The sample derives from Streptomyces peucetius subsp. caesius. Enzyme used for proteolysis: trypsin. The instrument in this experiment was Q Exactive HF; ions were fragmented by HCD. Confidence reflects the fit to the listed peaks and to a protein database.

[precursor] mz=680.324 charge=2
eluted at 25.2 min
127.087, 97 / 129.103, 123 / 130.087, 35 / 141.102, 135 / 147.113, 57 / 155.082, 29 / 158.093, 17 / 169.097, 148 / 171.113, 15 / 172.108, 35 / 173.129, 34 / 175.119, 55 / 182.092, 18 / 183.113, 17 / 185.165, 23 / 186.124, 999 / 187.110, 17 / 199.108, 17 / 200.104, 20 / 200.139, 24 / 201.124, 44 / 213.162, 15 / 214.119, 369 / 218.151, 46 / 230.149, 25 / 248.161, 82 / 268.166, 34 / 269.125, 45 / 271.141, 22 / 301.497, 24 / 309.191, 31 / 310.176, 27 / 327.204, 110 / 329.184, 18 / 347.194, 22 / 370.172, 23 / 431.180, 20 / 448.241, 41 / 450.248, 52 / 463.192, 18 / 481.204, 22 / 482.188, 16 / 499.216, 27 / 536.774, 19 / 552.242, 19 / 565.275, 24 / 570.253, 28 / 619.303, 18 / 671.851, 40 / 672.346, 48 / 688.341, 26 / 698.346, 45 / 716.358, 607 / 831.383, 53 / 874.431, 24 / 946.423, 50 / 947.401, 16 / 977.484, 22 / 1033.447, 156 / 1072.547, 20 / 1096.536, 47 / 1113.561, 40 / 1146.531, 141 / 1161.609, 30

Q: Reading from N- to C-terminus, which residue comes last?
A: Lysine [K].

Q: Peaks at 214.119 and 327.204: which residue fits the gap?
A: Peak-to-peak difference 113.085; matches leucine or isoleucine (L/I), residue mass 113.084.

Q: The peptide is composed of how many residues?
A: The peptide is 13 residues long.

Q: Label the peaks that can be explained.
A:
int. PG-CO: 127.087
y1-H2O: 129.103
y1-NH3: 130.087
y1: 147.113
int. PG: 155.082
int. VL-CO: 185.165
a2: 186.124
y2-H2O: 200.139
y2-NH3: 201.124
int. VL: 213.162
b2: 214.119
y2: 218.151
int. PGN: 269.125
b3-H2O: 309.191
b3-NH3: 310.176
b3: 327.204
y3-H2O: 329.184
y3: 347.194
int. PGNT: 370.172
int. LSDD: 431.180
y4: 448.241
int. PGNTE: 499.216
int. PGNTEA: 570.253
y6: 619.303
y7-H2O: 698.346
y7: 716.358
y8: 831.383
y9: 946.423
y10: 1033.447
y11: 1146.531

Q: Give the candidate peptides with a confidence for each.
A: NVLSDDPGNTEAK - 0.99

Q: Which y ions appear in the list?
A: y1, y2, y3, y4, y6, y7, y8, y9, y10 and y11.

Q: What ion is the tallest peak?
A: m/z 186.124: a2, the first 2 residues (NV), charge 1+, minus CO.

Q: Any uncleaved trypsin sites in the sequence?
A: There are none.